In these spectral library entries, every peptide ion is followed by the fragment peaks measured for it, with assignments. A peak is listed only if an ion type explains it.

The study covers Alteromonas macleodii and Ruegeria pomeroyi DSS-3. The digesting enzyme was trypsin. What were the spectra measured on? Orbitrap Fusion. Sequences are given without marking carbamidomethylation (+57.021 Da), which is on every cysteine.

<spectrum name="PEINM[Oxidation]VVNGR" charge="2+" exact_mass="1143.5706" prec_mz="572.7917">
<mzs>158.092 175.119 199.108 227.102 232.140 313.185 340.185 445.251 454.229 540.793 544.320 627.358 691.352 741.399 805.394 854.484 918.481 983.526 1047.523</mzs>
<intensities>10 52 56 100 7 6 11 23 8 7 24 19 9 43 24 41 19 18 11</intensities>
<annotation>"y1-NH3" "y1" "a2" "b2" "y2" "int VVN" "b3" "y4" "b4" "precursor-CH4SO++" "y5" "y6-CH4SO" "y6" "y7-CH4SO" "y7" "y8-CH4SO" "y8" "y9-CH4SO" "y9"</annotation>
</spectrum>
P(correct): 99%

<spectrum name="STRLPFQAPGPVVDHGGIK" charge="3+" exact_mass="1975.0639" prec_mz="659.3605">
<mzs>159.112 221.128 254.149 278.165 345.188 373.185 374.238 415.728 458.273 461.261 489.772 511.301 538.298 626.325 702.401 725.395 824.454 830.458 873.495 901.488 921.517 978.536 1055.553 1075.592 1146.627</mzs>
<intensities>22 100 14 14 14 12 13 16 17 37 20 52 56 33 31 46 16 45 82 84 39 55 14 77 13</intensities>
<annotation>"y3++" "b4-NH3++" "int GPV" "b5++" "b3" "int PFQ" "y4" "b7++" "b4" "y9++" "y10++" "y5" "y11++" "y6" "b6" "y7" "y8" "b7" "a8" "b8" "y9" "y10" "b10" "y11" "y12"</annotation>
</spectrum>
P(correct): 99%

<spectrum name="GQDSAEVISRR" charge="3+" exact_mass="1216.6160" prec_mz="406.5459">
<mzs>158.092 159.076 169.061 173.092 175.071 175.119 183.113 185.055 186.087 201.087 201.123 203.066 256.092 266.171 274.103 284.087 288.118 300.155 301.114 315.705 371.221 380.227 387.186 401.225 403.146 415.745 418.252 450.255 459.261 507.770 514.309 516.775 531.336 572.291 613.377 630.407 742.419 759.447 813.456</mzs>
<intensities>5 7 30 3 6 30 2 8 22 8 3 6 13 4 5 5 7 2 2 24 6 22 2 16 8 26 7 5 74 10 19 100 7 42 13 4 9 2 4</intensities>
<annotation>"a2" "int SA" "b2-NH3" "int AE-CO" "int DS-CO" "y1" "int IS-H2O" "int DS-H2O" "b2" "int AE" "int IS" "int DS" "int DSA-H2O" "y4++" "int DSA" "b3-NH3" "int SAE" "int AEV" "b3" "y5++" "y6-H2O++" "y6++" "int SAEV" "y3-NH3" "int DSAE" "y7++" "y3" "y8-H2O++" "y8++" "y9-H2O++" "y4-NH3" "y9++" "y4" "y10-NH3++" "y5-NH3" "y5" "y6-NH3" "y6" "y7-NH3"</annotation>
</spectrum>
P(correct): 99%

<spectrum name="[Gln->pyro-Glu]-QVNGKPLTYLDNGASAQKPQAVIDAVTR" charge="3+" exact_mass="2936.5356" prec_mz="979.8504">
<mzs>159.077 175.119 183.149 186.124 200.103 211.144 226.118 257.161 276.166 287.135 294.181 297.155 300.166 312.191 325.150 382.171 446.272 492.256 493.240 535.305 561.293 599.352 607.317 674.383 692.349 703.366 720.405 773.449 803.443 821.446 844.496 863.470 920.979 974.185 1059.050 1059.554 1069.599 1101.072 1109.582 1110.082 1166.120 1166.619 1197.692 1205.626 1206.141 1212.625 1214.650 1325.758 1396.789 1397.792 1483.822 1611.878 1840.928 1868.927</mzs>
<intensities>2 10 4 25 2 6 5 2 4 2 2 4 15 6 13 14 30 9 16 8 8 8 2 8 7 5 7 5 2 2 8 7 2 5 6 9 100 2 6 10 2 5 13 6 10 4 54 9 4 4 9 2 3 2</intensities>
<annotation>"int AS" "y1" "int PL-CO" "int GK" "int AQ" "int PL" "int PQ" "int QK" "y2" "int SAQ" "int PLT-H2O" "a3" "int NGK" "int PLT" "b3" "b4" "y4" "b5-H2O" "b5-NH3" "y10++" "y5" "y11++" "b6" "y6" "b13++" "int PLTYLD" "b7" "y7" "b8-H2O" "b8" "y8" "y17++" "y18++" "precursor-NH3+++" "y20++" "y20++ 13C" "y10" "y21-NH3++" "y21++" "y21++ 13C" "y22++" "y22++ 13C" "y11" "y23-H2O++" "y23-NH3++" "b11" "y23++" "y12" "y13" "y13 13C" "y14" "y16" "y18" "b18"</annotation>
</spectrum>
P(correct): 99%

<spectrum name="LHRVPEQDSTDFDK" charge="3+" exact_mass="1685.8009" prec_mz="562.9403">
<mzs>223.155 244.129 251.150 253.664 262.139 366.710 393.235 407.251 409.208 469.198 470.190 478.325 482.271 488.256 506.321 524.235 525.246 625.282 639.807 704.416 712.314 718.835 732.415 778.858 787.368 827.339 938.375 939.383 975.498</mzs>
<intensities>32 20 80 17 95 42 20 86 100 22 25 28 16 29 72 31 60 27 20 23 67 58 55 15 61 61 32 33 19</intensities>
<annotation>"a2" "y2-H2O" "b2" "b4++" "y2" "b6++" "int HRV" "b3" "y3" "y8-H2O++" "int PEQD" "a4" "int RVPE" "b8++" "b4" "y4" "y13+++" "y5" "b11++" "a6" "y6" "y12++" "b6" "y13-NH3++" "y13++" "y7" "y8-NH3" "y8-NH3 13C" "b8"</annotation>
</spectrum>
P(correct): 99%

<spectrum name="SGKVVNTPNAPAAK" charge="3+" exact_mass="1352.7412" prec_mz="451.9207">
<mzs>218.149 326.176 334.690 354.213 372.224 386.239 457.277 471.291 571.319 668.373</mzs>
<intensities>61 9 38 9 27 100 21 23 73 68</intensities>
<annotation>"y2" "y7-NH3++" "y7++" "b4-H2O" "b4" "y4" "y5" "b5" "y6" "y7"</annotation>
</spectrum>
P(correct): 99%